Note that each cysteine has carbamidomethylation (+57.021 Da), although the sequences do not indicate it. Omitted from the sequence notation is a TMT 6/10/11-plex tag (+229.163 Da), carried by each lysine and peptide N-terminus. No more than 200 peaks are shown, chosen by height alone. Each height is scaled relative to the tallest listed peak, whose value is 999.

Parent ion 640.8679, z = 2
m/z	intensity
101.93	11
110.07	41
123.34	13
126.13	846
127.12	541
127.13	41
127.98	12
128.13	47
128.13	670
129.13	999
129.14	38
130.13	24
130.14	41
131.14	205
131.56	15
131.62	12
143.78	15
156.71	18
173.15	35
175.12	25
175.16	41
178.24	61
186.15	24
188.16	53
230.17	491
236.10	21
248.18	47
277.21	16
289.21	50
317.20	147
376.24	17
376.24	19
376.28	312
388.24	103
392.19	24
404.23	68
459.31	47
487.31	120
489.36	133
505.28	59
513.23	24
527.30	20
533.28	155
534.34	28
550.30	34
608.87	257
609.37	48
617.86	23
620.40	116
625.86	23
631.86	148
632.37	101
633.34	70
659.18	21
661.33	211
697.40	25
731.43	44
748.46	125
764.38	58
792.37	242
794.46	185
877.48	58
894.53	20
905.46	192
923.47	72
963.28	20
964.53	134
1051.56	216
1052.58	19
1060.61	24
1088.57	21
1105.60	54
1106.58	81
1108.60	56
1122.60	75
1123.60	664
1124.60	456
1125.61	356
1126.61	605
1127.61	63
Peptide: SSEQMLK
How sure: 0.99
PTMs: only the fixed ones
Calculated mass: 1279.7212 Da
Precursor mass error: +0.1 ppm
Explained intensity: 58%
Bonds covered: 6 of 6
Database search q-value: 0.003
Measured neutral mass: 1279.721 Da
Peptide ends: one end was not made by the enzyme
Stretches of unproven order: none
Labelled peaks: 376.28: y1+ | 489.36: y2+ | 620.40: y3+ | 748.46: y4+ | 964.53: y6+ | 317.20: b1+ | 404.23: b2+ | 533.28: b3+ | 661.33: b4+ | 792.37: b5+ | 905.46: b6+ | 731.43: y4-NH3+ | 289.21: a1+ | 376.24: a2+ | 505.28: a3+ | 633.34: a4+ | 764.38: a5+ | 631.86: precursor-H2O++ | 230.17: tag ion | 126.13: tag reporter | 127.12: tag reporter | 127.13: tag reporter | 128.13: tag reporter | 128.13: tag reporter | 129.13: tag reporter | 129.14: tag reporter | 130.13: tag reporter | 130.14: tag reporter | 131.14: tag reporter

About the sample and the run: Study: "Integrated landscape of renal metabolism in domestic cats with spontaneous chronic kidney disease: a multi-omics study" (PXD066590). Organism: Felis catus. The sample: material: kidney cortex. Digest: trypsin. The experiment used Orbitrap Fusion Lumos as its mass spectrometer.